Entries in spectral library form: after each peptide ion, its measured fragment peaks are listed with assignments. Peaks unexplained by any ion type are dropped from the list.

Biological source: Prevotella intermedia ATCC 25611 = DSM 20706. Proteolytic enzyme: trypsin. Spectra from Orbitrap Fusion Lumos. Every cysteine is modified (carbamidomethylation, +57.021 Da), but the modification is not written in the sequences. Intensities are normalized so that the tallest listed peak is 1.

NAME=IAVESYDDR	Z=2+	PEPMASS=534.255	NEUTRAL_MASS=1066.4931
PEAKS
86.096,1.00 [Imm-L/I];
102.055,0.04 [Imm-E];
112.086,0.04 [Imm-R-NH3];
136.075,0.19 [Imm-Y];
143.117,0.11 [internal AV-CO];
157.133,0.56 [a2];
171.113,0.08 [internal AV];
175.119,0.35 [y1];
185.128,0.96 [b2];
201.123,0.19 [internal VE-CO];
229.118,0.18 [internal VE];
284.196,0.14 [b3];
290.146,0.50 [y2];
388.146,0.03 [y3-NH3];
405.172,0.07 [y3];
568.235,0.12 [y4];
655.267,0.90 [y5];
766.299,0.16 [y6-H2O];
784.309,0.94 [y6];
865.360,0.03 [y7-H2O];
883.377,0.97 [y7];
954.413,0.59 [y8]
END
Match confidence: 99%

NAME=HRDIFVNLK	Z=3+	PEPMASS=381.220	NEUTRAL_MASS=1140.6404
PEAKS
84.080,0.57 [Imm-K-NH3];
86.096,0.67 [Imm-L/I];
87.055,0.08 [Imm-N];
110.071,0.43 [Imm-H];
112.087,0.10 [Imm-R-NH3];
120.080,0.63 [Imm-F];
129.102,0.77 [y1-H2O];
130.086,0.60 [y1-NH3];
147.113,0.43 [y1];
147.587,0.20 [b2 2+];
205.101,0.71 [b3 2+];
214.118,0.18 [internal VN];
260.198,0.20 [y2];
261.643,0.26 [b4 2+];
294.166,0.10 [b2];
335.177,0.58 [b5 2+];
374.240,0.13 [y3];
384.711,0.24 [b6 2+];
409.195,0.45 [b3];
441.733,0.35 [b7 2+];
473.308,0.20 [y4];
522.279,0.41 [b4];
641.351,0.21 [a5];
669.347,1.00 [b5];
740.421,0.26 [a6];
768.417,0.30 [b6];
882.460,0.39 [b7]
END
Match confidence: 99%

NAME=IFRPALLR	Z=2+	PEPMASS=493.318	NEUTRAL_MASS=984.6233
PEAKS
86.096,1.00 [Imm-L/I];
112.086,0.07 [Imm-R-NH3];
120.080,0.27 [Imm-F];
158.092,0.04 [y1-NH3];
175.118,0.39 [y1];
233.165,0.08 [a2];
288.202,0.03 [y2];
417.260,0.10 [b3];
569.376,0.30 [y5];
585.354,0.04 [b5];
670.441,0.04 [a6];
698.433,0.10 [b6];
708.448,0.07 [y6-NH3];
783.520,0.06 [a7];
811.519,0.08 [b7];
855.518,0.13 [y7-NH3]
END
Match confidence: 95%

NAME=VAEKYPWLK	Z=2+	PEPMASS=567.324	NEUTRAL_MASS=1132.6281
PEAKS
84.080,0.38 [Imm-K-NH3];
86.096,0.52 [Imm-L/I];
102.055,0.08 [Imm-E];
129.102,1.00 [y1-H2O];
130.086,0.32 [y1-NH3];
136.075,0.32 [Imm-Y];
143.118,0.39 [a2];
147.113,0.75 [y1];
153.102,0.10 [b2-H2O];
159.091,0.26 [Imm-W];
171.113,0.48 [b2];
201.087,0.11 [internal AE];
260.197,0.22 [y2];
284.139,0.12 [internal PW];
300.155,0.12 [b3];
397.223,0.15 [internal PWL];
417.747,0.15 [y6 2+];
428.252,0.08 [b4];
473.264,0.20 [y7-H2O 2+];
482.264,0.08 [y7 2+];
492.244,0.09 [internal AEKY];
517.788,0.48 [y8 2+];
543.329,0.78 [y4];
558.314,0.34 [parent-H2O 2+];
558.817,0.36 [parent-H2O 2+ M+1];
560.287,0.10 [internal YPWL];
591.316,0.15 [b5];
706.392,0.60 [y5];
834.489,0.26 [y6];
874.446,0.14 [b7];
963.529,0.35 [y7];
1034.569,0.24 [y8]
END
Match confidence: 99%

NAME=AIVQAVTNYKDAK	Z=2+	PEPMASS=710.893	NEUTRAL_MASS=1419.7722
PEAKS
101.071,0.06 [Imm-Q];
129.102,0.15 [y1-H2O];
130.086,0.04 [y1-NH3];
147.113,0.13 [y1];
157.133,0.66 [a2];
185.128,1.00 [b2];
200.103,0.07 [internal QA];
200.139,0.07 [y2-H2O];
216.098,0.06 [internal TN];
218.150,0.32 [y2];
228.134,0.44 [internal VQ];
284.197,0.21 [b3];
292.166,0.06 [internal YK];
299.171,0.30 [internal VQA];
333.177,0.16 [y3];
341.220,0.04 [internal IVQ];
379.161,0.04 [internal TNY];
412.256,0.12 [b4];
461.272,0.17 [y4];
466.266,0.04 [b5-NH3];
483.293,0.16 [b5];
560.294,0.17 [y10-H2O 2+];
560.790,0.22 [y10-NH3 2+];
569.299,0.08 [y10 2+];
618.833,0.17 [y11 2+];
624.335,0.13 [y5];
721.351,0.08 [y6-NH3];
738.378,0.14 [y6];
839.425,0.59 [y7];
921.464,0.05 [y8-NH3];
938.493,0.46 [y8];
992.499,0.06 [y9-NH3];
1009.530,0.77 [y9];
1119.579,0.05 [y10-H2O];
1120.566,0.24 [y10-NH3];
1137.588,0.28 [y10];
1203.633,0.04 [b11];
1236.657,0.21 [y11]
END
Match confidence: 99%